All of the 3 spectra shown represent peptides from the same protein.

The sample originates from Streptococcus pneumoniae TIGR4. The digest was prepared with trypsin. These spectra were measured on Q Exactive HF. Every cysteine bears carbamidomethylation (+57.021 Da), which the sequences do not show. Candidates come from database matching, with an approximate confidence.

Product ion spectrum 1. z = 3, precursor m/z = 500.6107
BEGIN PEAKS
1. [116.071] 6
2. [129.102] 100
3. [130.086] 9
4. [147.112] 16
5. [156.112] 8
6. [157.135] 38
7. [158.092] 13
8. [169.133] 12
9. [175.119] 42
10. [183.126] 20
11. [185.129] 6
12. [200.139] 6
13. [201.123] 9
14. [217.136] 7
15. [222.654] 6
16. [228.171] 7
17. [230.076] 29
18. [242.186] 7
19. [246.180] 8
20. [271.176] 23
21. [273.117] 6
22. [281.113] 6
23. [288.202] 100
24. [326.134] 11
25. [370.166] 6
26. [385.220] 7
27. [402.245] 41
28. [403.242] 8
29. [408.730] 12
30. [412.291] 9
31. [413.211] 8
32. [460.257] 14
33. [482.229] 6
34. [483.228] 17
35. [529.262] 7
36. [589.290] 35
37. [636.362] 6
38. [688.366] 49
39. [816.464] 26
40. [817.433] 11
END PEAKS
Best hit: REVDAIKVEGDLR - almost certain, 99%
What each peak is:
m/z 157.14: int. AI-CO
m/z 158.09: y1-NH3+
m/z 175.12: y1+
m/z 185.13: int. AI
m/z 228.17: int. KV
m/z 242.19: int. IK
m/z 271.18: y2-NH3+
m/z 288.20: y2+
m/z 385.22: b3+
m/z 408.73: y7++
m/z 412.29: int. AIKV
m/z 460.26: y4+
m/z 482.23: b4-H2O+
m/z 483.23: b4-NH3+
m/z 589.29: y5+
m/z 688.37: y6+
m/z 816.46: y7+

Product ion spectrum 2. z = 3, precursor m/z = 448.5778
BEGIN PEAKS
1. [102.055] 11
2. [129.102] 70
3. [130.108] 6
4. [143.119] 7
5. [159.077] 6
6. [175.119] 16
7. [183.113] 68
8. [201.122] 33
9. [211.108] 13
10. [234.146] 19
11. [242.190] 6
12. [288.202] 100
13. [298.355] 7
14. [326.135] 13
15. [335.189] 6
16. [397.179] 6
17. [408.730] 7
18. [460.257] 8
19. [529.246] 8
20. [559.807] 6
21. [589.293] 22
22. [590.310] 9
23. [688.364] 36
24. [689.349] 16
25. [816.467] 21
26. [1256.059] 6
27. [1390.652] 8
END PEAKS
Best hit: EVDAIKVEGDLR - almost certain, 99%
What each peak is:
m/z 102.06: a1+
m/z 175.12: y1+
m/z 201.12: a2+
m/z 211.11: b2-H2O+
m/z 288.20: y2+
m/z 326.14: b3-H2O+
m/z 397.18: b4-H2O+
m/z 408.73: y7++
m/z 460.26: y4+
m/z 589.29: y5+
m/z 688.36: y6+
m/z 816.47: y7+

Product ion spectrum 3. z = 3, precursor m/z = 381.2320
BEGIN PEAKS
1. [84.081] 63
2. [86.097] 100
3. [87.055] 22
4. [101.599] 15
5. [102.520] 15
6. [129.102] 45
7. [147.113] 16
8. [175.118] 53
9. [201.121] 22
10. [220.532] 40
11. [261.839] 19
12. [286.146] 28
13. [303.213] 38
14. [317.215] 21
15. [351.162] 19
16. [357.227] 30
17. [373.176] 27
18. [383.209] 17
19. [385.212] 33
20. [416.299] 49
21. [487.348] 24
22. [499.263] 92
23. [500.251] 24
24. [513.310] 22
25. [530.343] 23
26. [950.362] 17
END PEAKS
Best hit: REVNLNIKR - almost certain, 99%
What each peak is:
m/z 84.08: immonium K-NH3
m/z 86.10: immonium L/I
m/z 87.06: immonium N
m/z 175.12: y1+
m/z 286.15: b2+
m/z 303.21: y2+
m/z 357.23: a3+
m/z 385.21: b3+
m/z 416.30: y3+
m/z 499.26: b4+
m/z 513.31: y4-NH3+
m/z 530.34: y4+

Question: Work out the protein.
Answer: Small ribosomal subunit protein uS13 (rpsM, P66392).

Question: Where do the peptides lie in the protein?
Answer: REVDAIKVEGDLR (58-70), EVDAIKVEGDLR (59-70), REVNLNIKR (71-79).

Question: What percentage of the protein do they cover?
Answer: They account for 22 of the protein's 121 residues (18%).